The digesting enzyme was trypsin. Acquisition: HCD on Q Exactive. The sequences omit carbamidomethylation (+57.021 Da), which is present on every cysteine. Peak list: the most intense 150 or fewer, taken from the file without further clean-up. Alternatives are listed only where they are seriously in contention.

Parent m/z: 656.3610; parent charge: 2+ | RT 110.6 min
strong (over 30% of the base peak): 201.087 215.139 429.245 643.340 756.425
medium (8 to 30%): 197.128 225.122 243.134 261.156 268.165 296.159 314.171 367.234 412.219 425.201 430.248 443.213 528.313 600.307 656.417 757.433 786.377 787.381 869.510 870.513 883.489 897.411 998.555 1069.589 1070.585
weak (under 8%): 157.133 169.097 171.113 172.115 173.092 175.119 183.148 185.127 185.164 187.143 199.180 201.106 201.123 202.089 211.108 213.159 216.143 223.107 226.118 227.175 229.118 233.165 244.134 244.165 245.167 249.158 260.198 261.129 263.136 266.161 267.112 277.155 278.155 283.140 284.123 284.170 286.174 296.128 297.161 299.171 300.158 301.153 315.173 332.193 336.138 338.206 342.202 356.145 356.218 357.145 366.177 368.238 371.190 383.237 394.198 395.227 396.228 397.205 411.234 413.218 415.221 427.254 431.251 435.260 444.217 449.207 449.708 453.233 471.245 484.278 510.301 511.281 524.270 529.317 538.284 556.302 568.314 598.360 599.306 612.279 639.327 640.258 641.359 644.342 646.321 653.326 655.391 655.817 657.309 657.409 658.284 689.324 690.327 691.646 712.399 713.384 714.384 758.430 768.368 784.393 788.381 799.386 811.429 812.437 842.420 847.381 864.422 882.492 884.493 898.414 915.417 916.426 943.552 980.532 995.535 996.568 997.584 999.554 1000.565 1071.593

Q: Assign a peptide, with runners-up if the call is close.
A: ELAELLDVPANK
Confidence: very strong, 99%
Other contenders: none

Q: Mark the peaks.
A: LA-28 internal = 157.13; PA internal = 169.10; AE-28 internal = 173.09; LA internal = 185.13; VP internal = 197.13; LL-28 internal = 199.18; AE internal = 201.09; LD-28 internal = 201.12; AE internal isotope = 202.09; a_2 = 215.14; a_2 isotope = 216.14; b_2-18 = 225.12; LL internal = 227.18; LD internal = 229.12; b_2 = 243.13; y_2 = 261.16; VPA internal = 268.17; PAN internal = 283.14; a_3 = 286.17; b_3-18 = 296.16; b_3-18 isotope = 297.16; b_3 = 314.17; b_3 isotope = 315.17; y_3 = 332.19; ELL-18 internal = 338.21; LLD internal = 342.20; ELL internal = 356.22; y_4-18 = 411.23; y_4-17 = 412.22; a_4 = 415.22; b_4-18 = 425.20; LAEL internal = 427.25; y_4 = 429.25; y_4 isotope = 430.25; y_4 2nd isotope = 431.25; y_8(2+) = 435.26; b_4 = 443.21; b_4 isotope = 444.22; ELLD internal = 471.25; y_5-17 = 511.28; y_5 = 528.31; y_5 isotope = 529.32; b_5-18 = 538.28; b_5 = 556.30; y_6 = 643.34; y_6 isotope = 644.34; y_7 = 756.43; y_7 isotope = 757.43; y_7 2nd isotope = 758.43; y_8 = 869.51; y_8 isotope = 870.51; b_9 = 980.53; y_9 = 998.56; y_9 isotope = 999.55; y_9 2nd isotope = 1000.57; y_10 = 1069.59; y_10 isotope = 1070.59; y_10 2nd isotope = 1071.59

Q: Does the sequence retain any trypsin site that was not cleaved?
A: No missed cleavages.

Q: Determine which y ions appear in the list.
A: y2, y3, y4, y5, y6, y7, y8, y9 and y10.